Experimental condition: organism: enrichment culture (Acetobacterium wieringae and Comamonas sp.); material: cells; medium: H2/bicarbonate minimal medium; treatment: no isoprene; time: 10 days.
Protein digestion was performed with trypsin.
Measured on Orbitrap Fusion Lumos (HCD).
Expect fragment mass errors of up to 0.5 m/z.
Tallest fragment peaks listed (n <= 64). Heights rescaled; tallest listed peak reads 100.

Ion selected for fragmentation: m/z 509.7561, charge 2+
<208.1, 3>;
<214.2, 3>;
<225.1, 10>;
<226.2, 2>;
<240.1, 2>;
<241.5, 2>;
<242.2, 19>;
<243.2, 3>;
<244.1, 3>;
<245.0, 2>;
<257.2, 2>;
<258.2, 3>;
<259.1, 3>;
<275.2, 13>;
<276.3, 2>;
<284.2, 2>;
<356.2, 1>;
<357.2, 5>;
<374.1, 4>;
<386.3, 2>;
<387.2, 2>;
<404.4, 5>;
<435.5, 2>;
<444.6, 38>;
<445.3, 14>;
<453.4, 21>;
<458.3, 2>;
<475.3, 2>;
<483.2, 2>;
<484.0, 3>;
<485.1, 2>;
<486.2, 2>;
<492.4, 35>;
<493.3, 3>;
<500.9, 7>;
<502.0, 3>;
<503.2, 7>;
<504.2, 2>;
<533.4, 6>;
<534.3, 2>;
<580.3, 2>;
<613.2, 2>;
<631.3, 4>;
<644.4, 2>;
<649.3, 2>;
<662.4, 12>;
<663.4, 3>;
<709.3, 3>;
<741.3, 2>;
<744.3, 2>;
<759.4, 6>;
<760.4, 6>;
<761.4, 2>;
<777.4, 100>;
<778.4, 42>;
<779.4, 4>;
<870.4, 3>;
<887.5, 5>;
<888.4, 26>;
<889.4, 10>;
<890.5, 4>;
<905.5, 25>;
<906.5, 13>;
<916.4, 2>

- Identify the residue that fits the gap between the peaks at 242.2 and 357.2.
  The difference is 115.0, which corresponds to aspartate (D), residue mass 115.0.

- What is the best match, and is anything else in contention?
  LQDEEEKK (0.99)

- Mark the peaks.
  a2 214.2
b2-NH3 225.1
b2 242.2
y2 275.2
b3 357.2
y3-H2O 386.3
y3 404.4
y7++ 453.4
a4 458.3
precursor-H2O++ 500.9
y4 533.4
y4 isotope 534.3
y5-H2O 644.4
y5 662.4
y5 isotope 663.4
b6 744.3
y6-H2O 759.4
y6 777.4
y6 isotope 778.4
y7-H2O 887.5
y7-NH3 888.4
y7-NH3 isotope 889.4
y7 905.5
y7 isotope 906.5

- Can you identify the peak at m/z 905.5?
  m/z 905.5 is y7: the last 7 residues (QDEEEKK), charge 1+.

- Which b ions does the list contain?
  b2, b3 and b6.

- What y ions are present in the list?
  y2, y3, y4, y5, y6 and y7.